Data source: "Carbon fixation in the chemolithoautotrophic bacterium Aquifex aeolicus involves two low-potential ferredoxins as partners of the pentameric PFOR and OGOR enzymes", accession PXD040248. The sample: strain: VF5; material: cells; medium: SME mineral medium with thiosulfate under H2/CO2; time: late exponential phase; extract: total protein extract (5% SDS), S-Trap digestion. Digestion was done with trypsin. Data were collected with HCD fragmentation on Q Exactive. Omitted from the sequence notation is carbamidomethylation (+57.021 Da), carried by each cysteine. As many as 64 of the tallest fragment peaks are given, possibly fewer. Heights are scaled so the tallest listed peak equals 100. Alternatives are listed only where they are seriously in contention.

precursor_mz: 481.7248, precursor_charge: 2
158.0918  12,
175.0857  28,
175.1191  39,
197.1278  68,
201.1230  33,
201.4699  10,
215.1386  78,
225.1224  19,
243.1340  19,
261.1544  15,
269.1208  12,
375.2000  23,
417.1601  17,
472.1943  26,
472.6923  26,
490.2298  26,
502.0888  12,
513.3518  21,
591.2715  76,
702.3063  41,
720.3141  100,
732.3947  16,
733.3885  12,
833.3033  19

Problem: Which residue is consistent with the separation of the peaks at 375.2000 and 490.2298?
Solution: A difference of 115.0298 is observed; it matches aspartate (D), residue mass 115.0269.

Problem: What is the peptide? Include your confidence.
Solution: EIETDAER
Est. probability: 0.99
Next best: n/a

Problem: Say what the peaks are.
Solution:
158.09,y(1)-17
175.12,y(1)
215.14,a(2)
225.12,b(2)-18
243.13,b(2)
375.20,y(3)
417.16,int(ETDA)
490.23,y(4)
591.27,y(5)
702.31,y(6)-18
720.31,y(6)

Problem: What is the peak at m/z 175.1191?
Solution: m/z 175.1191, ion y(1), the last residue (R), charge 1+.

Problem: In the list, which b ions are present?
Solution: b2.

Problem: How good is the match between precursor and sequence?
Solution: The computed m/z is 481.7249; the error is therefore -0.2 ppm.

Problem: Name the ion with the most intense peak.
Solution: The peak at m/z 720.3141 comes from y(6), that is, the last 6 residues (ETDAER), charge 1+.